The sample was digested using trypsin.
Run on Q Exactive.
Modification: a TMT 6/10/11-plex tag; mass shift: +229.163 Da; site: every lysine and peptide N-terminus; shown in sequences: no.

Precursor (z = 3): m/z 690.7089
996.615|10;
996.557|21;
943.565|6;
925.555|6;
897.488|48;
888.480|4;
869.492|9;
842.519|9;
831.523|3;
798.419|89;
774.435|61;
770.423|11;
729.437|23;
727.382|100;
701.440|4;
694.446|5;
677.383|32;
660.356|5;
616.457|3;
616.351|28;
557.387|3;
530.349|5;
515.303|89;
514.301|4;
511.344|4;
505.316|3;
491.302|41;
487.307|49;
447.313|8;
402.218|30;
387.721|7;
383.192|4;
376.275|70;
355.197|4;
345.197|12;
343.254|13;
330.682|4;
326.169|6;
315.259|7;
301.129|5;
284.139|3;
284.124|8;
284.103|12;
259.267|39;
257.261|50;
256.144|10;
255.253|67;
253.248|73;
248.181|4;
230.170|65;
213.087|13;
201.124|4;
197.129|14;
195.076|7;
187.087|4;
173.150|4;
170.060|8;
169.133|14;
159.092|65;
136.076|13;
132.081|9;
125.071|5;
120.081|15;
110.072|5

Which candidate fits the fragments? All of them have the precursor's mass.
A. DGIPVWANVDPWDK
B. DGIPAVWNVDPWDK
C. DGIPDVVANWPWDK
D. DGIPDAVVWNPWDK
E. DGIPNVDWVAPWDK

D, which is DGIPDAVVWNPWDK.

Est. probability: 0.90
Could also be: DGLPDAVVWNPWDK (confidence 0.10)
Assignments, assuming the first: 159.09 (W immonium); 213.09 (PD internal); 230.17 (cleaved tag); 256.14 (PW-CO internal); 284.12 (PDA internal); 284.14 (PW internal); 301.13 (WN internal); 326.17 (IPD internal); 330.68 (y(3)-NH3²⁺); 345.20 (b(1)); 376.28 (y(1)); 383.19 (GIPD internal); 387.72 (y(4)²⁺); 402.22 (b(2)); 487.31 (a(3)); 491.30 (y(2)); 515.30 (b(3)); 660.36 (y(3)-NH3); 677.38 (y(3)); 727.38 (b(5)); 770.42 (a(6)); 774.44 (y(4)); 798.42 (b(6)); 869.49 (a(7)); 888.48 (y(5)); 897.49 (b(7)); 996.56 (b(8))